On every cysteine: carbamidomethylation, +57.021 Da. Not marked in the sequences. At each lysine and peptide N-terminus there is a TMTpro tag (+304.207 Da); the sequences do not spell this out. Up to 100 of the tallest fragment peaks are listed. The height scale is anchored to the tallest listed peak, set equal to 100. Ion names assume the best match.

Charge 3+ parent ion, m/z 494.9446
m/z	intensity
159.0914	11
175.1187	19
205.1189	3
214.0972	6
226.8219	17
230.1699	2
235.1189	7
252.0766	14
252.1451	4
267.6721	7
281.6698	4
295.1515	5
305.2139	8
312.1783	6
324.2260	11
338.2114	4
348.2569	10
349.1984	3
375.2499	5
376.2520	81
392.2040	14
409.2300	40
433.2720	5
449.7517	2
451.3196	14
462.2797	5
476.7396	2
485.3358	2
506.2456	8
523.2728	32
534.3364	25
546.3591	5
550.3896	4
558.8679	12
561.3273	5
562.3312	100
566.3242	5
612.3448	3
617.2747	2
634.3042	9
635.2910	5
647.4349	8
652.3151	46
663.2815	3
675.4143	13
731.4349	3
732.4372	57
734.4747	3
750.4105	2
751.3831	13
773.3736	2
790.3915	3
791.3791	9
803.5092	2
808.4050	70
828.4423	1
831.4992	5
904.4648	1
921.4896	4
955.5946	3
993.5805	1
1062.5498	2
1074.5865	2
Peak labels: 159.0914: immonium W, 175.1187: y1, 205.1189: y3^2, 235.1189: internal-PH, 295.1515: y2-NH3, 305.2139: whole tag, 312.1783: y2, 348.2569: a1, 376.2520: b1, 392.2040: y3-NH3, 409.2300: y3, 506.2456: y4-NH3, 523.2728: y4, 534.3364: a2, 562.3312: b2, 634.3042: y5-H2O, 635.2910: y5-NH3, 652.3151: y5, 675.4143: b3, 732.4372: b4, 751.3831: y6, 790.3915: y7-H2O, 791.3791: y7-NH3, 803.5092: a5, 808.4050: y7, 831.4992: b5, 904.4648: y8-NH3, 921.4896: y8, 1074.5865: b7
Match: AWIGVENPHR (confidence 0.99)
Modifications: only the fixed ones | Explained intensity: 78% | Backbone bonds with an ion: 9 of 9 | Neutral mass: 1481.812 Da | Order taken from the database: none

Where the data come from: Digestion was done with trypsin. Spectra were acquired on Orbitrap Fusion Lumos.